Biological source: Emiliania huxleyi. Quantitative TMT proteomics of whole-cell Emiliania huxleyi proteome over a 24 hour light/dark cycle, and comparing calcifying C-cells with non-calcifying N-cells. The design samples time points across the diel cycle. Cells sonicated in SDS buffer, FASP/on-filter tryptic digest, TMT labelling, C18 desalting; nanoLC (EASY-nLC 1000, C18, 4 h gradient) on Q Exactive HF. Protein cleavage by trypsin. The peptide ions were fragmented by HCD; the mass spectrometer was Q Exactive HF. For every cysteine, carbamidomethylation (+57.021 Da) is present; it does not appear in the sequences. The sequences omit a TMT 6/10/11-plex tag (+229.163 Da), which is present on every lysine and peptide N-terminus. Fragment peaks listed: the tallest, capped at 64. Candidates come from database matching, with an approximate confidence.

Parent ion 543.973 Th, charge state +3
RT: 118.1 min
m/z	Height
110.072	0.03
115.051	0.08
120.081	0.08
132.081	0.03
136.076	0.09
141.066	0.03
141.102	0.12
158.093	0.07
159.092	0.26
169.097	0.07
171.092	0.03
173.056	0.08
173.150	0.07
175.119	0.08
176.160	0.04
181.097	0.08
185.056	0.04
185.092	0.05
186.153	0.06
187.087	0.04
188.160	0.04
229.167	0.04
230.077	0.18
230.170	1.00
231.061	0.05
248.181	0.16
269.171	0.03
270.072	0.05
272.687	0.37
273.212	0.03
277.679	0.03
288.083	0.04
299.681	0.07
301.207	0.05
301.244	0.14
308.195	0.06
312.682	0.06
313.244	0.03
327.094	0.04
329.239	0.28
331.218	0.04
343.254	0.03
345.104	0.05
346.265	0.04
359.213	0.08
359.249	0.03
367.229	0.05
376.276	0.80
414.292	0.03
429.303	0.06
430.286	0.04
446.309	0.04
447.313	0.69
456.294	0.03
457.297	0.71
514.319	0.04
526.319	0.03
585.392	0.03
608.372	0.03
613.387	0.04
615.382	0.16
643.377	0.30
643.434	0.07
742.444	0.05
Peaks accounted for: 376.28 -> y1, 447.31 -> y2, 272.69 -> y3++, 329.24 -> b1, 457.30 -> b2, 643.38 -> b3, 742.44 -> b4, 359.25 -> y1-NH3, 430.29 -> y2-NH3, 301.24 -> a1, 429.30 -> a2, 615.38 -> a3, 115.05 -> int. GG, 141.10 -> int. PA-CO, 169.10 -> int. PA, 173.06 -> int. GD, 230.08 -> int. GGD, 231.06 -> int. DD, 288.08 -> int. GDD, 345.10 -> int. GGDD, 159.09 -> imm. W, 230.17 -> intact tag
Suggested sequence: VQWVGGDDPAK [0.99]
Modifications: only the fixed ones | Monoisotopic mass: 1628.8928 Da | Explained intensity: 73% | Bond coverage: 7 of 10 | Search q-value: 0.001 | Precursor neutral mass: 1628.897 Da